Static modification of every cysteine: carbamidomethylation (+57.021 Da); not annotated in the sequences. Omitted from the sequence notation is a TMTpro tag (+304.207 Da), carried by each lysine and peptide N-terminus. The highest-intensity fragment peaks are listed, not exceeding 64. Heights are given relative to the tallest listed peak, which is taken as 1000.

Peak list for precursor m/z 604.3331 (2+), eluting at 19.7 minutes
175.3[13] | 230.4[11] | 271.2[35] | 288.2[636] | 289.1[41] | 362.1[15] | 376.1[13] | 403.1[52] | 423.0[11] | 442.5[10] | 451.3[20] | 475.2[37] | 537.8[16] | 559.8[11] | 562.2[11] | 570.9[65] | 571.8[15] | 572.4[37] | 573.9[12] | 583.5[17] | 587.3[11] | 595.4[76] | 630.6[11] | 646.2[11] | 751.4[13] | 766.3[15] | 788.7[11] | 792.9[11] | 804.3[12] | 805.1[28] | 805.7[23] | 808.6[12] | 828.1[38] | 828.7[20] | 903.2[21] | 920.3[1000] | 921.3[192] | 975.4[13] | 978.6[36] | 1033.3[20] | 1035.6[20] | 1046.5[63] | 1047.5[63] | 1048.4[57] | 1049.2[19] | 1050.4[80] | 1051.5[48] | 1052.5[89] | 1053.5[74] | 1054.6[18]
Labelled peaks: 271.2 [y2-NH3], 288.2 [y2], 403.1 [y3], 475.2 [b2], 595.4 [precursor-H2O^2+], 805.1 [b5], 903.2 [b6-NH3], 920.3 [b6], 921.3 [b6 M+1]
Sequence: GLSNEDIR (probable, 95%)
Mods: only the fixed ones
Precursor mass error: -1.0 ppm
Explained intensity: 65%
Bond coverage: 3 of 7
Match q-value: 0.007
From protein: Cytochrome P450 CYP4F13 (Cyp4f13, Q99N19)
Organism: Mus musculus

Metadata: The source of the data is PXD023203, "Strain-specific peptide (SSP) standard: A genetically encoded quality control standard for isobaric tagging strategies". This sample is of Mus musculus origin. Sample details: material: liver; mixed channels: liver from 8 mouse strains (129S1/SvImJ, A/J, C57BL/6J, CAST/EiJ, NOD/ShiLtJ, NZO/HlLtJ, PWK/PhJ, WSB/EiJ). Peptides were produced with trypsin as the protease. Spectra were recorded on Orbitrap Eclipse using CID fragmentation. Fragment tolerance: 0.5 m/z.